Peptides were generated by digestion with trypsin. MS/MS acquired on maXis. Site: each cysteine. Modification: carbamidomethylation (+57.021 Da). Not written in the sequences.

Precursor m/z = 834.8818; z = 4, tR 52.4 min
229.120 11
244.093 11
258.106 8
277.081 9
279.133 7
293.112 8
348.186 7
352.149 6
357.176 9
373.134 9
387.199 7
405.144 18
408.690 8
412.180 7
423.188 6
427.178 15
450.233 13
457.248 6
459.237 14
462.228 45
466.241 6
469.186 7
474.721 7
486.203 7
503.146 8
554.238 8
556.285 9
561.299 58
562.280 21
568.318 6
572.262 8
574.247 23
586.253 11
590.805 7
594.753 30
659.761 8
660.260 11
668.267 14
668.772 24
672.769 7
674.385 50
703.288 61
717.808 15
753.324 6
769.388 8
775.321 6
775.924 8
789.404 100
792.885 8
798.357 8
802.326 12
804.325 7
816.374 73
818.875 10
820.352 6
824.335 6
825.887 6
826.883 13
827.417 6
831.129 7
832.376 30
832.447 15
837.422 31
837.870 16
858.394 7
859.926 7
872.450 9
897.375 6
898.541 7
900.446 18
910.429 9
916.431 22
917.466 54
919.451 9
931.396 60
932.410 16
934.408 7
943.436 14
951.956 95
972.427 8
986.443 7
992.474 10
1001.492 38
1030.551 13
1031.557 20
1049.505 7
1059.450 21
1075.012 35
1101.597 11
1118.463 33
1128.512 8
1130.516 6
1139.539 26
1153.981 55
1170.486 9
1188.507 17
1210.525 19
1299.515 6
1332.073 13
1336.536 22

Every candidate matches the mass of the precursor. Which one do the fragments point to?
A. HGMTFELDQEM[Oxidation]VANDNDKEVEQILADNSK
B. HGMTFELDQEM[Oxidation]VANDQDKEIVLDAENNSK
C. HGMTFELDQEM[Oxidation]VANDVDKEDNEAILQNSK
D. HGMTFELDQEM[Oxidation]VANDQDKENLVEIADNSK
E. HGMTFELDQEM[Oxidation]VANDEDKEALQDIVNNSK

Answer E: HGMTFELDQEM[Oxidation]VANDEDKEALQDIVNNSK.

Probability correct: 0.99
What each peak is: 789.404 (y7) | 951.956 (y17++) | 816.374 (b7) | 703.288 (b6) | 931.396 (b8) | 561.299 (y5) | 1153.981 (b20++) | 917.466 (y8) | 674.385 (y6) | 462.228 (y4) | 1001.492 (y18++) | 1075.012 (y19++) | 1118.463 (b19++) | 594.753 (b10++) | 1139.539 (y20++) | 574.247 (b5) | 916.431 (y16++) | 1059.450 (b9) | 1210.525 (b21++) | 405.144 (QEM[Oxidation] internal) | 900.446 (y8-NH3) | 1188.507 (b10) | 717.808 (b12++) | 427.178 (b4) | 459.237 (y8++) | 943.436 (y17-NH3++) | 668.267 (b11++) | 1030.551 (y9) | 450.233 (y8-H2O++) | 1332.073 (b23++) | 1101.597 (y10) | 244.093 (DQ internal) | 660.260 (b11-NH3++ isotope) | 229.120 (LD internal) | 992.474 (y18-H2O++) | 1170.486 (b10-H2O) | 373.134 (DQE internal) | 357.176 (LDQ internal) | 792.885 (y14-H2O++) | 408.690 (b7++) | 659.761 (b11-NH3++) | 798.357 (b7-H2O) | 348.186 (y3) | 352.149 (b6++) | 753.324 (b13++) | 1130.516 (y20-H2O++)